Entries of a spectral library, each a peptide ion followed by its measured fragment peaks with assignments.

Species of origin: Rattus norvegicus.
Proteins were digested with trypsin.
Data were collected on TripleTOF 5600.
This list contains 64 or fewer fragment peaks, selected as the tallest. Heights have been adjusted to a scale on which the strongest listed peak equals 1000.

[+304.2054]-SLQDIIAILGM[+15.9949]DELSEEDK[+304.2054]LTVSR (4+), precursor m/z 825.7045
124.036 = 49,
141.097 = 73,
143.101 = 69,
145.099 = 82,
157.130 = 73,
175.119 = 69 "y1",
199.071 = 88,
201.121 = 78,
201.180 = 284,
201.196 = 46,
203.178 = 56,
219.187 = 79,
221.193 = 52,
244.089 = 105,
245.070 = 96,
245.124 = 75 "y2-17",
256.089 = 55,
257.089 = 95,
262.148 = 122 "y2",
305.210 = 68 "whole tag",
312.148 = 56,
320.092 = 62 "int(GM[+15.9949]D)",
340.144 = 49,
374.222 = 89,
374.235 = 79,
374.704 = 85,
385.129 = 49,
392.233 = 174,
392.254 = 46,
431.250 = 75,
451.320 = 54,
462.264 = 183 "y4",
477.328 = 72 "a2",
487.310 = 73 "b2-18",
504.320 = 49 "y6(2+)",
505.321 = 259 "b2",
522.355 = 72,
575.343 = 83 "y5",
575.366 = 57,
633.380 = 218 "b3",
650.405 = 50,
703.447 = 57,
747.401 = 141,
747.438 = 63,
748.395 = 1000,
748.416 = 573 "b4",
748.434 = 403,
749.381 = 53,
833.485 = 68,
833.533 = 58,
860.516 = 50,
861.443 = 90,
861.475 = 403,
861.495 = 437 "b5",
861.548 = 50,
974.546 = 69,
974.574 = 105,
974.580 = 141 "b6",
1007.657 = 107 "y6",
1045.590 = 183,
1045.628 = 193 "b7",
1158.699 = 52 "b8",
1158.733 = 56,
1467.820 = 56 "y10"
Certainty: 0.99